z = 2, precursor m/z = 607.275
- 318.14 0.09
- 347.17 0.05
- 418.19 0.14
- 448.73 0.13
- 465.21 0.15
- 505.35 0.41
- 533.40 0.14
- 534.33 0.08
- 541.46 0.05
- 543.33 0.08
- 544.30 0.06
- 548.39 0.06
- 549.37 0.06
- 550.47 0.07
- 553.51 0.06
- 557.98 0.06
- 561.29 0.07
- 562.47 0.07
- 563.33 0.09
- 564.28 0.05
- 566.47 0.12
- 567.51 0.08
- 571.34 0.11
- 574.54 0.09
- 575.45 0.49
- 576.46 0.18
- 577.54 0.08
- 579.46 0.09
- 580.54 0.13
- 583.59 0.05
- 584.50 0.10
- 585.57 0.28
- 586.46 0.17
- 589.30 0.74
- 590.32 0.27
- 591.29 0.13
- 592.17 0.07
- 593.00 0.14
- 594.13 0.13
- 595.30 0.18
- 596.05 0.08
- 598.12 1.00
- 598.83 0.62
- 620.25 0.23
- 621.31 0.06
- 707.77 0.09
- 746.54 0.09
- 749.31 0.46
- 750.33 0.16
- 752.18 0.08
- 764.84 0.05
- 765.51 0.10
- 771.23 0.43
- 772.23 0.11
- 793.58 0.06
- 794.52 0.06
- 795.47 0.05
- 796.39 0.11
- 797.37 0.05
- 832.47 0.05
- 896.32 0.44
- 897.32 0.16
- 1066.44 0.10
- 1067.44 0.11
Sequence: FGLM(+15.99)ESDAAEK (99%)
Molecular formula: C51H80N12O20S; Bonds covered: 8 of 10; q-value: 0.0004; From protein: Carbon monoxide dehydrogenase (cooS1, Q189R4); Species: Clostridioides difficile; Observed mass: 1212.535 Da; Order taken from the database: S6-D7, A9-E10
Labelled peaks: 318.14 = b3, 347.17 = y3, 418.19 = y4, 448.73 = y8^2, 465.21 = b4, 505.35 = y9^2, 598.12 = parent-H2O^2, 620.25 = y6, 621.31 = y6 M+1, 749.31 = y7, 750.33 = y7 M+1, 796.39 = b7, 797.37 = b7 M+1, 896.32 = y8, 897.32 = y8 M+1, 1066.44 = y10, 1067.44 = b10

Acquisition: The analysed material came from Clostridioides difficile 630. The study establishes 15N metabolic labeling for relative protein quantification in Clostridioides difficile 630Δerm. Cytosolic proteomes of cells grown in complex medium (BHI) and two minimal media (CDMM, CDCM), harvested in late exponential and early stationary phase in biological triplicates, were spiked with a 15N-labelled heavy standard and compared with label-free quantification (NSAF, LFQ). Sample details: strain: 630Δerm; material: cells; extract: cytosolic protein fraction; medium: brain heart infusion (BHI) complex medium; time: early stationary phase; internal standard: 15N-labelled cells grown on 15N-CDCM. The peptides come from proteins digested with trypsin. Acquisition details: instrument LTQ Orbitrap Velos, fragmentation CID. Fragment masses are of low resolution, good to about 0.5 m/z.